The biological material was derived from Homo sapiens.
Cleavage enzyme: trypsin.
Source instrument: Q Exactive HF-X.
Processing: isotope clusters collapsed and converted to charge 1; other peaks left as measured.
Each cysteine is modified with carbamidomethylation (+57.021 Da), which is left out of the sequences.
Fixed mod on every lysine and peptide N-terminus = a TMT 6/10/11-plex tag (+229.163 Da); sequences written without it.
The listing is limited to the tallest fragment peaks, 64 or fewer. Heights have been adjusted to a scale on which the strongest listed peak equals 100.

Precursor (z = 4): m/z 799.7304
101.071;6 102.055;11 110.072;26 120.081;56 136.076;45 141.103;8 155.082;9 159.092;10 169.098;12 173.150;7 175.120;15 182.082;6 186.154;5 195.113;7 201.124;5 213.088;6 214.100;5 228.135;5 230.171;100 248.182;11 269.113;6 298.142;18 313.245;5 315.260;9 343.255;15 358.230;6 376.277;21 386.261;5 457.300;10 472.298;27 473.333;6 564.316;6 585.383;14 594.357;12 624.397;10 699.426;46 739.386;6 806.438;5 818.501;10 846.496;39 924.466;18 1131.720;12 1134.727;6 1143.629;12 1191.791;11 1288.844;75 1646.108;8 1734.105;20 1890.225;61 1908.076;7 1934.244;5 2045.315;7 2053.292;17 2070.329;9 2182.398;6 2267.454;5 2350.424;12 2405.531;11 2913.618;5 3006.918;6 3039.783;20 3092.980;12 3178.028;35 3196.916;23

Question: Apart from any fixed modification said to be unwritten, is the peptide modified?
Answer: No modification to report.

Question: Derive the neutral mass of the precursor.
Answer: The expression (m/z − 1.00728) × 4 evaluates to 3194.892 Da.

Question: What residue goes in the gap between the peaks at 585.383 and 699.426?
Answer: gap=114.043; residue=asparagine (N); residue mass=114.043

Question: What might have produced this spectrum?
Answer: IEINFPAEYPFKPPKITFK (0.99)

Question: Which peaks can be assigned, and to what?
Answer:
imm E	102.06
imm F	120.08
imm Y	136.08
internal-PA-CO	141.10
internal-PA	169.10
internal-PP	195.11
internal-IN	228.14
cleaved tag	230.17
internal-PAE	298.14
a1	315.26
b1	343.26
y1	376.28
b2	472.30
b3	585.38
y3	624.40
b4	699.43
a5	818.50
b5	846.50
b8	1143.63
y6	1191.79
y7	1288.84
y8	1646.11
y10	1890.23
b12	1908.08
y11	2053.29
y14	2350.42

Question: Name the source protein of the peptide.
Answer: Ubiquitin-conjugating enzyme E2 L3 (UBE2L3, P68036), residues 53 to 71.

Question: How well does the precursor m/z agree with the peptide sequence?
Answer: Error in ppm: +0.2 (calculated m/z 799.7303).

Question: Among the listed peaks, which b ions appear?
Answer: b1, b2, b3, b4, b5, b8 and b12.